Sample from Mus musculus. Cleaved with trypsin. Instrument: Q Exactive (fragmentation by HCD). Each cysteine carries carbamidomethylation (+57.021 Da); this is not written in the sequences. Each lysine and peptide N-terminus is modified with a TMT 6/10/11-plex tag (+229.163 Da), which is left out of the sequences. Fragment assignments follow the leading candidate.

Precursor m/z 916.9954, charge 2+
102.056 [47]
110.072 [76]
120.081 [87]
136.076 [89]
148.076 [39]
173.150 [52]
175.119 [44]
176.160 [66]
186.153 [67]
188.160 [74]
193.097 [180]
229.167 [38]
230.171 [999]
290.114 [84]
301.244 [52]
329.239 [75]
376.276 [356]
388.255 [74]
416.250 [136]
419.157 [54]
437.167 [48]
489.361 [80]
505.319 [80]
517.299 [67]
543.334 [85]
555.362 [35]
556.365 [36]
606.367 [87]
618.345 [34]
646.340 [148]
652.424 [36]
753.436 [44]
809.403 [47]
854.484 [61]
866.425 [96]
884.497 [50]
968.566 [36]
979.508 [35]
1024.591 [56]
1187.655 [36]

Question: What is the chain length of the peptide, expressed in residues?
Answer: Residues: 11.

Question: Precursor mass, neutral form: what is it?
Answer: With 1.00728 as the proton mass, (m/z − 1.00728) × 2 = 1831.976 Da.

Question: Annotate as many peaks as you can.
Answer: immonium E (102.056), immonium F (120.081), immonium Y (136.076), cleaved tag (230.171), y1 (376.276), a1 (388.255), b1 (416.250), y2 (505.319), b2 (517.299), y3 (606.367), a3 (618.345), b3 (646.340), y4 (753.436), b4 (809.403), y5 (854.484), b5 (866.425), b6 (979.508), y7 (1024.591), y8 (1187.655)

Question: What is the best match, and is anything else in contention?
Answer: WTEYGLTFTEK
Confidence: confident, 99%

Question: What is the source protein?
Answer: Non-selective voltage-gated ion channel VDAC1 (Vdac1, Q60932), residues 77 to 87.

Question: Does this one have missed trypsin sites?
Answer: No, none.

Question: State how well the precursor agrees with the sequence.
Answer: The calculated value is m/z 916.9954, and the resulting error is 0.0 ppm.